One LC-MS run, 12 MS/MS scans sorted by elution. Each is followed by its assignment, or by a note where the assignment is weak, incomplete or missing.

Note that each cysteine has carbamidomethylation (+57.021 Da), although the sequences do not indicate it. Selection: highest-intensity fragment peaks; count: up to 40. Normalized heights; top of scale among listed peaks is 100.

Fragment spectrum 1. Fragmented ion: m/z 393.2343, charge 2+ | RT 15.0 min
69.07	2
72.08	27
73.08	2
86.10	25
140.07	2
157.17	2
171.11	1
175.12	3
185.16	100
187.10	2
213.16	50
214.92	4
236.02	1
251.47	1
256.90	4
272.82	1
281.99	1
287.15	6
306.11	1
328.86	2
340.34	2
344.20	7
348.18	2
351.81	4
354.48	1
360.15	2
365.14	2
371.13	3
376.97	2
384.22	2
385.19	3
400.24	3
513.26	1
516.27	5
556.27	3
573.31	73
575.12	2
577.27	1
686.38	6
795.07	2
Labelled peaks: 175.12 y1 +R | 573.31 y6 | 213.16 b2 +VI | 384.22 b5 +GGG | 556.27 y6-17 | 185.16 a2 | 72.08 imm. V | 86.10 imm. L/I
Top candidate: VIGGGQVR (confidence 0.50)

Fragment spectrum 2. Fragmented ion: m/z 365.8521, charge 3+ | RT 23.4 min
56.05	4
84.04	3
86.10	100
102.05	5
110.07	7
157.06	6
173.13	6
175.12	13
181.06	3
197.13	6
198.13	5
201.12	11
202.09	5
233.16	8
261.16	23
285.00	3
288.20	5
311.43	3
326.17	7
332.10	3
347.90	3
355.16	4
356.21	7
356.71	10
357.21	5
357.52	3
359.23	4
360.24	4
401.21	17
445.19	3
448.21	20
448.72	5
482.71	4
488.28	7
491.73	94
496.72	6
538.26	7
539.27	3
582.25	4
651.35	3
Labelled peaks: 175.12 y1 +R | 401.21 y3 +PE | 538.26 y4 +H | 651.35 y5 +L | 326.17 y5^2 | 448.21 y7^2 +DE | 491.73 y8^2 +S | 201.12 b2 +LS | 445.19 b4 +DE | 173.13 a2 | 86.10 imm. L/I | 110.07 imm. H
Top candidate: LSDELHPER (confidence 0.99)
PTMs: none; Mass error: -1.1 ppm; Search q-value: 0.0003; Taxon: Haloferax mediterranei

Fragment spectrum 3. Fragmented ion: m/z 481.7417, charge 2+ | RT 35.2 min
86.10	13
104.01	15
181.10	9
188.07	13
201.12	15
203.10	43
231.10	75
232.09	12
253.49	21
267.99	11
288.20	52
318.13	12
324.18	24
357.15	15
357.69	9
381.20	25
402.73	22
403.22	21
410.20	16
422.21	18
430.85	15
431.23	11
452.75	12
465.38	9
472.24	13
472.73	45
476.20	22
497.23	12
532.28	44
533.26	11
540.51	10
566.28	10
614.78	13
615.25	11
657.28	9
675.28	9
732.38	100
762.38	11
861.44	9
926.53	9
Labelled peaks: 288.20 y2 +LR | 403.22 y3 +D | 532.28 y4 +E | 732.38 y6 +SI | 861.44 y7 +E | 231.10 b2 +TE | 318.13 b3 +S | 675.28 b6 +IED | 357.69 y6-18^2 | 422.21 y7-18^2 | 657.28 b6-18 | 203.10 a2 | 472.73 p-18^2 | 86.10 imm. L/I
Top candidate: TESIEDLR (confidence 0.99)
PTMs: none; Mass error: -2.9 ppm; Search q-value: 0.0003; Taxon: Haloferax mediterranei

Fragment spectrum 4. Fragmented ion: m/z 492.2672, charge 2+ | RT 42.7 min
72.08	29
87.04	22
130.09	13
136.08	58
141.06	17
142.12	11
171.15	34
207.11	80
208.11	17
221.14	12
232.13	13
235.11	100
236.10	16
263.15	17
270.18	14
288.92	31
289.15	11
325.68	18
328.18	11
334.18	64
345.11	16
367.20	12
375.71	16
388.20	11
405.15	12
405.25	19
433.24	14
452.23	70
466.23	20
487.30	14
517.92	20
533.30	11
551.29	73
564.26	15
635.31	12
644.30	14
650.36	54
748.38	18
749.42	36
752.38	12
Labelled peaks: 232.13 y2 +GR | 452.23 y4 +GY | 551.29 y5 +V | 650.36 y6 +V | 325.68 y6^2 | 749.42 y7 +V | 235.11 b2 +YA | 334.18 b3 +V | 433.24 b4 +V | 752.38 b7 +VGY | 207.11 a2 | 405.25 a4 | 270.18 int. AVV | 72.08 imm. V | 136.08 imm. Y
Top candidate: YAVVVGYGR (confidence 0.99)
PTMs: none; Mass error: -3.8 ppm; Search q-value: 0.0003; Taxon: Haloferax mediterranei

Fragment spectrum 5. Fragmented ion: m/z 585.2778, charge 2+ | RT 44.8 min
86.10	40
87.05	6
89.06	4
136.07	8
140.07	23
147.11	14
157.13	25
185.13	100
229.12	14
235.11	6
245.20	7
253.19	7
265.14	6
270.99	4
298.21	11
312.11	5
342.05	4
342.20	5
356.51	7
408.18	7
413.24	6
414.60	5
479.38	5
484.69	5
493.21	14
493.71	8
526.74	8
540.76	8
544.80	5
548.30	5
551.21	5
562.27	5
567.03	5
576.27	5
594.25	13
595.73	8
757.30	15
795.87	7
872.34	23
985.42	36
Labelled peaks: 594.25 y5 | 757.30 y6 +Y | 872.34 y7 +D | 985.42 y8 +L | 185.13 b2 +AL | 298.21 b3 +L | 413.24 b4 +D | 540.76 y9-18^2 | 157.13 a2 | 576.27 p-18^2 | 342.20 int. LLD | 86.10 imm. L/I | 136.07 imm. Y
Top candidate: ALLDYDACTK (confidence 0.90)
PTMs: only the fixed ones; Mass error: -2.0 ppm; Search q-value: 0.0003; Taxon: Haloferax mediterranei

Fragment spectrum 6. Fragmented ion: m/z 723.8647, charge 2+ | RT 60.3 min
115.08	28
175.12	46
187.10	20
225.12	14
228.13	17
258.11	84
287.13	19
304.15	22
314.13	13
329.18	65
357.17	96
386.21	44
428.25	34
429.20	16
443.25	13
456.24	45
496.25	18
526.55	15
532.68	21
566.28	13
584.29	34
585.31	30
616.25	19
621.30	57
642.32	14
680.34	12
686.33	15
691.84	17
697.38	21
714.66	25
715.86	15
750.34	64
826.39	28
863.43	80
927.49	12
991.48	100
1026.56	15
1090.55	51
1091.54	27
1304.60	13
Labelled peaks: 175.12 y1 +R | 304.15 y2 +E | 621.30 y5 +GM[Oxidation]L | 750.34 y6 +E | 863.43 y7 +L | 991.48 y8 +Q | 496.25 y8^2 | 1090.55 y9 +V | 258.11 b3 +AAD | 357.17 b4 +V | 456.24 b5 +V | 584.29 b6 +Q | 697.38 b7 +L | 287.13 y2-17 | 927.49 y8-64 | 1026.56 y9-64 | 566.28 b6-18 | 115.08 a2 | 329.18 a4 | 428.25 a5
Top candidate: AADVVQLEGM[Oxidation]LER (confidence 0.99)
PTMs: oxidation on M10; Mass error: -2.5 ppm; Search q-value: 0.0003; Taxon: Haloferax mediterranei

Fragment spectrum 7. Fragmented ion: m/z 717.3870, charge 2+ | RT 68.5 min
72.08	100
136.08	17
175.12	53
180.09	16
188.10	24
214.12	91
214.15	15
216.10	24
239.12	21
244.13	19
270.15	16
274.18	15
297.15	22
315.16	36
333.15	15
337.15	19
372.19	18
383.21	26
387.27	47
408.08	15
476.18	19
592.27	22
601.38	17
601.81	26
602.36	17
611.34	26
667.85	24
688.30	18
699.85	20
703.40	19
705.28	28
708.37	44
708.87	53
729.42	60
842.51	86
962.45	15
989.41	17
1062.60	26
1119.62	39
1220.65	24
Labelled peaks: 175.12 y1 +R | 274.18 y2 +V | 387.27 y3 +L | 729.42 y6 +ENV | 842.51 y7 +I | 1062.60 y9 +GY | 1119.62 y10 +G | 1220.65 y11 +T | 667.85 y12^2 +N | 214.12 b2 +VN | 315.16 b3 +T | 372.19 b4 +G | 592.27 b6 +GY | 297.15 b3-18 | 708.37 p-18^2 | 708.87 p-17^2 | 188.10 int. NT-28 | 216.10 int. NT | 72.08 imm. V | 136.08 imm. Y
Top candidate: VNTGGYIENVLVR (confidence 0.99)
PTMs: none; Mass error: -5.6 ppm; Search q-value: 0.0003; Taxon: Haloferax mediterranei

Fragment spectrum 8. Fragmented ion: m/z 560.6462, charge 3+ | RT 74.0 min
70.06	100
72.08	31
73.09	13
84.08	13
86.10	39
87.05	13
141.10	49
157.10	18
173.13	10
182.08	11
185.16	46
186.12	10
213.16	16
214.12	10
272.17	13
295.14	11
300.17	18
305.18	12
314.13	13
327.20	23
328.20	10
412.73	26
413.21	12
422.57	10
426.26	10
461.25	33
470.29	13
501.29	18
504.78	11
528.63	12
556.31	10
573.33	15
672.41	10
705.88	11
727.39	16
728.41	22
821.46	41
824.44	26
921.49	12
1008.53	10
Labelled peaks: 305.18 y3 +TGK | 501.29 y5 +PV | 727.39 y7 +PE | 824.44 y8 +P | 412.73 y8^2 | 921.49 y9 +P | 461.25 y9^2 | 1008.53 y10 +S | 504.78 y10^2 | 213.16 b2 +LV | 327.20 b3 +N | 426.26 b4 +V | 573.33 b5 +F | 672.41 b6 +V | 556.31 b5-17 | 185.16 a2 | 214.12 int. VN | 70.06 imm. P | 72.08 imm. V | 84.08 imm. K-17 | 86.10 imm. L/I
Top candidate: LVNVFVSPPPEPVTGK (confidence 0.99)
PTMs: none; Mass error: -7.5 ppm; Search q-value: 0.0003; Taxon: Haloferax mediterranei

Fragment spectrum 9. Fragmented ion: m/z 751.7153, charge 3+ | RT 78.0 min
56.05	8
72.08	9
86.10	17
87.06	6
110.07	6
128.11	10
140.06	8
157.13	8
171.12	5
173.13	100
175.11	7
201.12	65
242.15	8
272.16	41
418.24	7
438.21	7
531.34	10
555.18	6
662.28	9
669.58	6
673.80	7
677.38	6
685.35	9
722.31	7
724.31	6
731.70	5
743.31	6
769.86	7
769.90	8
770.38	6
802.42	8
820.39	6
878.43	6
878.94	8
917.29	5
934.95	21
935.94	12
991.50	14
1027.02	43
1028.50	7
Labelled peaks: 418.24 y4 | 531.34 y5 +I | 769.90 y14^2 | 934.95 y17^2 +NDT | 991.50 y18^2 +L | 1027.02 y19^2 +A | 201.12 b2 +TV | 272.16 b3 +A | 173.13 a2 | 72.08 imm. V | 86.10 imm. L/I | 87.06 imm. N
Top candidate: TVALNDTLEEHDIDGVISGVR (confidence 0.90)
PTMs: none; Mass error: -1.9 ppm; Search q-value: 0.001; Taxon: Haloferax mediterranei

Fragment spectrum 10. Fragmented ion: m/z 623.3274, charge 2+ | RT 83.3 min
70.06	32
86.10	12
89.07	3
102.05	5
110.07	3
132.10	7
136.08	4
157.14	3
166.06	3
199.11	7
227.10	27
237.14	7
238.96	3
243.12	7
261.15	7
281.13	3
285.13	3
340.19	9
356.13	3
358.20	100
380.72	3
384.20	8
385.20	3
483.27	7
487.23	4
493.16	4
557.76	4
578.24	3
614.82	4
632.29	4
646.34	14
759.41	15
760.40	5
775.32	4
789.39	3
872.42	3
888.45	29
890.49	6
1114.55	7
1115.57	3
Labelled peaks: 132.10 y1 +L | 261.15 y2 +E | 358.20 y3 +P | 237.14 b2 +VH | 384.20 b3 +F | 483.27 b4 +V | 646.34 b5 +Y | 759.41 b6 +I | 888.45 b7 +E | 1114.55 b9 +PE | 340.19 y3-18 | 614.82 p-17^2 | 199.11 int. EP-28 | 227.10 int. EP | 70.06 imm. P | 86.10 imm. L/I | 110.07 imm. H | 136.08 imm. Y
Top candidate: VHFVYIEPEL (confidence 0.99)
PTMs: none; Mass error: -3.1 ppm; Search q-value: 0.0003; Taxon: Haloferax mediterranei

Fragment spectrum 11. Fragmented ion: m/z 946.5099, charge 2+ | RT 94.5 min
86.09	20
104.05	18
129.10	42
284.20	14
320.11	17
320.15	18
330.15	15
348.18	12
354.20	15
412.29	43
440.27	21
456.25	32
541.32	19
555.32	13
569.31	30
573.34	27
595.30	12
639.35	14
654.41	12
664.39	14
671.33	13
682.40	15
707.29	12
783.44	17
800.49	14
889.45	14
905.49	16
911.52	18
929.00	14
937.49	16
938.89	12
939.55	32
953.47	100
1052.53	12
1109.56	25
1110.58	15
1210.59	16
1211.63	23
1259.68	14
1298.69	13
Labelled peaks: 595.30 y5 | 953.47 y8 +PFN | 1052.53 y9 +V | 1109.56 y10 +G | 1210.59 y11 +T | 284.20 b3 +LGI | 440.27 b5 +GV | 682.40 b7 +EL | 783.44 b8 +T | 939.55 b10 +GV | 129.10 y1-18 | 664.39 b7-18 | 412.29 a5 | 654.41 a7 | 937.49 p-18^2 | 86.09 imm. L/I | 104.05 imm. M
Top candidate: LGIGVELTGVPFNTM[Oxidation]LSK (confidence 0.90)
PTMs: oxidation on M15; Mass error: -3.8 ppm; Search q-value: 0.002

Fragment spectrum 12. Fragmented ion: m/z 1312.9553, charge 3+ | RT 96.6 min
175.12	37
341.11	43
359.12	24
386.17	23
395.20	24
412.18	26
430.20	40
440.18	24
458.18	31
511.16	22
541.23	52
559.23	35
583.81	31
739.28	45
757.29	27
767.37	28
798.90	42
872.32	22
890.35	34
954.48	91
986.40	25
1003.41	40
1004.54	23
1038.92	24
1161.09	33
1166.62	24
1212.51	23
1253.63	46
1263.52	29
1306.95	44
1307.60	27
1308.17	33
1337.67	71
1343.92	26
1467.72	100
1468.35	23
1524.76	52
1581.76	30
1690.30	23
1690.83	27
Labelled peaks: 175.12 y1 +R | 1166.62 y10 | 583.81 y10^2 | 798.90 y14^2 | 954.48 y17^2 +PDV | 1253.63 y22^2 | 1337.67 y24^2 +PA | 1467.72 y26^2 +PY | 1581.76 y28^2 +DL | 359.12 b3 +END | 458.18 b4 +V | 559.23 b5 +T | 890.35 b8 +SED | 1003.41 b9 +L | 1263.52 b11 +PY | 341.11 b3-18 | 440.18 b4-18 | 541.23 b5-18 | 757.29 b7-18 | 872.32 b8-18 | 986.40 b9-17 | 1306.95 p-18^3
Top candidate: ENDVTSEDLPYPAWGQQVPDVTLTDPIHETEVSVR (confidence 0.90)
PTMs: none; Mass error: -6.6 ppm; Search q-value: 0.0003; Taxon: Haloferax mediterranei

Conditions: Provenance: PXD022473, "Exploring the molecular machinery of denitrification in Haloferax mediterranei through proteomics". Derived from Haloferax mediterranei ATCC 33500. Conditions of this sample: strain: R-4 (ATCC 33500); material: membrane fraction (detergent micelles); genotype: wild type; treatment: anaerobic with 50 mM nitrate (denitrifying); time: 6 days anaerobic incubation; medium: 20% salt water with 0.5% yeast extract; extract: Triton X-100 solubilised membrane proteins; method: reversed-phase peptide LC, positive ESI QTOF, Auto MS/MS. Proteins were proteolysed with trypsin. Fragmentation method: CID.